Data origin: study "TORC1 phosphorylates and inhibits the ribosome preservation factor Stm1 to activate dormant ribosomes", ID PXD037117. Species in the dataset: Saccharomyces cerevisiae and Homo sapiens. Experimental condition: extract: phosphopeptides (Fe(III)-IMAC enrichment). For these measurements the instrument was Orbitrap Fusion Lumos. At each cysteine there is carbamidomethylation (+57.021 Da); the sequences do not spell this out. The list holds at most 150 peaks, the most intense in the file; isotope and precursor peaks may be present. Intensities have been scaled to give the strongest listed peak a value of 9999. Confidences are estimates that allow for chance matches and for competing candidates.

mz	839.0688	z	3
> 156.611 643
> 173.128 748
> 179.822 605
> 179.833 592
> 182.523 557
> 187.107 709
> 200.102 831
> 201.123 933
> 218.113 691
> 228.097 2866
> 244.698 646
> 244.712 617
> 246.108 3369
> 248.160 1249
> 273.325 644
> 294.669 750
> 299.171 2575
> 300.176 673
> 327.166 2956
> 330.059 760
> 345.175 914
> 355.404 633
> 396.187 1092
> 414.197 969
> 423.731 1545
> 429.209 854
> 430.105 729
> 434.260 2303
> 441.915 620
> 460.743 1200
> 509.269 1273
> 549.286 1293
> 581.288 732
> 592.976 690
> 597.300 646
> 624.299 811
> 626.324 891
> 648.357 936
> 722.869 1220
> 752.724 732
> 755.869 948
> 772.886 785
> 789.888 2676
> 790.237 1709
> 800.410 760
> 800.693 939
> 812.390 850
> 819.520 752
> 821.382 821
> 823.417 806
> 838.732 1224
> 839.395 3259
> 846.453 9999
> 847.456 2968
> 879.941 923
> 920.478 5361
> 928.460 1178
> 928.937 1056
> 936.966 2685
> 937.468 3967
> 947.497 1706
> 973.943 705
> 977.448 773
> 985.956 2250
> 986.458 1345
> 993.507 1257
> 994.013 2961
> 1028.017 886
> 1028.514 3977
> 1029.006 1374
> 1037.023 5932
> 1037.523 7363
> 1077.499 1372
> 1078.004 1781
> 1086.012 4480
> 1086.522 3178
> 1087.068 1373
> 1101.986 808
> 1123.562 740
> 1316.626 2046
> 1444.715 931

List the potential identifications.
1. SGTVSLNNTVKDGS[Phospho]QTPTVDSVTK 95%

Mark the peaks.
y8 = 846.453, y20-H3PO4++ 13C = 1037.523, y20-H3PO4++ = 1037.023, y20++ = 1086.012, y18-H3PO4++ 13C = 937.468, b3 = 246.108, y20++ 13C = 1086.522, y8 13C = 847.456, y19-H3PO4++ 13C = 994.013, b4-H2O = 327.166, b3-H2O = 228.097, y18-H3PO4++ = 936.966, y4 = 434.260, y18++ = 985.956, y13-H3PO4 = 1316.626, y20-NH3++ 13C = 1078.004, y9 = 947.497, y8++ = 423.731, y20-NH3++ = 1077.499, y18++ 13C = 986.458, y5 = 549.286, y19-H3PO4++ = 993.507, y2 = 248.160, y14-H3PO4++ = 722.869, y17++ = 928.937, b5-H2O = 414.197, y6 = 648.357, int. TV = 201.123, y14-H3PO4 = 1444.715, y17-H3PO4++ = 879.941, b4 = 345.175, int. SLNN = 429.209, y15-H2O++ = 812.390, y15++ = 821.382, y18-NH3++ = 977.448, int. TV-CO = 173.128, int. VS = 187.107, a3 = 218.113

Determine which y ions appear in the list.
y2, y4, y5, y6, y8, y9, y15, y17, y18 and y20.

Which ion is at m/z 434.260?
m/z 434.260 represents y4, namely the last 4 residues (SVTK), charge 1+.

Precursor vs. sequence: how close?
Theory gives m/z 839.0690; the error is then -0.2 ppm.

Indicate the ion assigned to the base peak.
m/z 846.453 is assigned as y8, that is, the last 8 residues (PTVDSVTK), charge 1+.